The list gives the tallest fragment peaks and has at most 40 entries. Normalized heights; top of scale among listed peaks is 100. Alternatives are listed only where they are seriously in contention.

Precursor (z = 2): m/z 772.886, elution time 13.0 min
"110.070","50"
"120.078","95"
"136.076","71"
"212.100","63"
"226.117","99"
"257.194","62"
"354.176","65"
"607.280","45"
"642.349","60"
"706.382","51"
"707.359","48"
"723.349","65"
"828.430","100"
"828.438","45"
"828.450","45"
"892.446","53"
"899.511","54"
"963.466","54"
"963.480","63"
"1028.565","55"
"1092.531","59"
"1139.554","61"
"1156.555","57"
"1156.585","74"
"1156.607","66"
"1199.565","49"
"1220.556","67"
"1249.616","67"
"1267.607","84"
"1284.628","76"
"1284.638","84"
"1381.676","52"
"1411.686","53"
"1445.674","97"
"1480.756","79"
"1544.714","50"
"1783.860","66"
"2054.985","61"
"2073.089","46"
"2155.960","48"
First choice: VPQQEAWVVERM(+15.99)G (confidence 0.99)
Formula: C67H105N19O21S | Matched intensity: 29% | Bonds covered: 6 of 12 | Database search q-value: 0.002 | Species: Homo sapiens | Precursor neutral mass: 1543.757 Da | Order not shown by the fragments: P2-Q3, W7-V8, V9-G13
Annotation:
- 607.280: y_5
- 642.349: y_6-CH4SO
- 723.349: y_12^2
- 828.430: y_7-CH4SO
- 892.446: y_7
- 963.466: y_8
- 1092.531: y_9
- 1220.556: y_10
- 1284.628: y_11-CH4SO
- 1381.676: y_12-CH4SO
- 1445.674: y_12

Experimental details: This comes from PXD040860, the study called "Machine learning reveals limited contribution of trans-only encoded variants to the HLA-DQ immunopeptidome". The sample material stems from Homo sapiens. Protease treatment was omitted before the peptides were measured. Tandem mass spectra were obtained on TripleTOF 5600.